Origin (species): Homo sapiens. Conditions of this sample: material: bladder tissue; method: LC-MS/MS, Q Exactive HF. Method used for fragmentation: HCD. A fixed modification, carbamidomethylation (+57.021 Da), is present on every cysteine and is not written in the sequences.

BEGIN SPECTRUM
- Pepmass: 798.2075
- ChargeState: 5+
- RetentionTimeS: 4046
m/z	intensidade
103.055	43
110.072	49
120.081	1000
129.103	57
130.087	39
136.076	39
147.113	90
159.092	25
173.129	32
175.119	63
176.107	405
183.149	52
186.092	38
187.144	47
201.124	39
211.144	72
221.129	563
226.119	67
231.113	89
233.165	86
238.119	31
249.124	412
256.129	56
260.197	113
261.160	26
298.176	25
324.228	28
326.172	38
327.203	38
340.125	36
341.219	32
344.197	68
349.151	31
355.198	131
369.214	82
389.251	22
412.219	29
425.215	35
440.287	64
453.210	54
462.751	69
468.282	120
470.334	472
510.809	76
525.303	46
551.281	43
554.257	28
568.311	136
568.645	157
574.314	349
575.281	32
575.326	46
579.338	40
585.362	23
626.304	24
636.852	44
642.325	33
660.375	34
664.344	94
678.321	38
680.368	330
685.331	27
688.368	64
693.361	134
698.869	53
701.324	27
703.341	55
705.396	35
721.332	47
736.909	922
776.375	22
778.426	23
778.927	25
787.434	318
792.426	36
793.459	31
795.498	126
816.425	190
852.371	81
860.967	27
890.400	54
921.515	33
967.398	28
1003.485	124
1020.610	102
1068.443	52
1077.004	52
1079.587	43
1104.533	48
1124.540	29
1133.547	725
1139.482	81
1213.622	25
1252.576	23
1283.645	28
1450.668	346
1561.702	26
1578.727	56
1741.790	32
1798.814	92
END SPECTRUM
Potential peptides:
- FRFTQAGSEVSALLGRIPSAVGYQPTLATDMGTMQER as its M+1 isotope: fairly confident
Modified residues: none
Elemental formula: C173H277N49O55S2
Calculated mass: 3984.9826 Da
Intensity explained: 33%
Cleavages seen: 13 of 36
Labelled peaks:
175.119	y1
721.332	y6
852.371	y7
967.398	y8
1068.443	y9
1139.482	y10
1252.576	y11
1450.668	y13
1578.727	y14
1741.790	y15
1798.814	y16
1077.004	y20^2
1133.547	y21^2
860.967	b16^2
574.314	b16^3
1561.702	y14-17
1124.540	y21-18^2
238.119	int PSA-18
256.129	int PSA
298.176	int IPS
349.151	int GYQ
355.198	int PSAV
369.214	int IPSA
412.219	int PSAVG
575.281	int PSAVGY
120.081	F immonium
136.076	Y immonium